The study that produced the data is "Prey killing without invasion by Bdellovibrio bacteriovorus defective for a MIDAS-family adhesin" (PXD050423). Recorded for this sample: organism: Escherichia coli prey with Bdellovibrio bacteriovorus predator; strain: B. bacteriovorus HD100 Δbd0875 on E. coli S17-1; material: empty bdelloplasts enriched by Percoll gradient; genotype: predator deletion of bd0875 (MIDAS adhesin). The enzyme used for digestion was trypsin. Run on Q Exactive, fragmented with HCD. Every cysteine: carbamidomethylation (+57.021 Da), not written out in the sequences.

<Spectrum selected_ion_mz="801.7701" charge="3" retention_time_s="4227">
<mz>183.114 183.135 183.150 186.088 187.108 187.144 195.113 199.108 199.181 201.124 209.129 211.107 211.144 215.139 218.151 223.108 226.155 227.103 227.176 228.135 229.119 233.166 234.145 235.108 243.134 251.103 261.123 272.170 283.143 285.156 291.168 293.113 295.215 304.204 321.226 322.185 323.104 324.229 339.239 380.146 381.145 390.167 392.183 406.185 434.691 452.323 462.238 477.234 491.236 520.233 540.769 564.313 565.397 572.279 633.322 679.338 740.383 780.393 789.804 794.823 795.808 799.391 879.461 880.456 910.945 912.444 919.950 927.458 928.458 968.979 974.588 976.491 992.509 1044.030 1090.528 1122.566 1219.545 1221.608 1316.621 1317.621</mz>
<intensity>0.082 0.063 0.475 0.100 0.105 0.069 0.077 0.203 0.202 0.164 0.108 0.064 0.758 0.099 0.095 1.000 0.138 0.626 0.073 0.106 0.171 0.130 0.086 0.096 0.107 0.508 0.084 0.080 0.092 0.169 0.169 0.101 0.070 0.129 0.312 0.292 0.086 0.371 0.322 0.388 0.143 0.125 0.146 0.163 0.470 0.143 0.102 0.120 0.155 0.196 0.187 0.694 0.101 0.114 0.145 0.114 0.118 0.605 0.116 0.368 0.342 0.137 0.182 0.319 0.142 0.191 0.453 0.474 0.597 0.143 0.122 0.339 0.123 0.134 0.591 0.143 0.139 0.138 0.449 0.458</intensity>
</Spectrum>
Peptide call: KPLIISGTNAGSIEVIQAAANVAK plus a calcium ion in place of two protons (+37.947 Da), site not determined
P(correct): 15%
Also possible: KPLIISGTNAGSLEVIQAAANVAK with a calcium ion in place of two protons (+37.947 Da); the site is not settled, probability 15%; another sequence or form, probability 70%
These differ only by I and L, which have the same mass.
Interpreted peaks (best match):
| m/z | ion |
|---|---|
| 201.124 | y2-NH3 |
| 209.129 | b2-NH3 |
| 218.151 | y2 |
| 226.155 | b2 |
| 321.226 | b3-H2O |
| 339.239 | b3 |
| 452.323 | b4 |
| 565.397 | b5 |
| 740.383 | y15²⁺ |
| 880.456 | b17²⁺ |
| 910.945 | y19-H2O²⁺ |
| 919.950 | y19²⁺ |
| 976.491 | y20²⁺ |
| 1044.030 | b21²⁺ |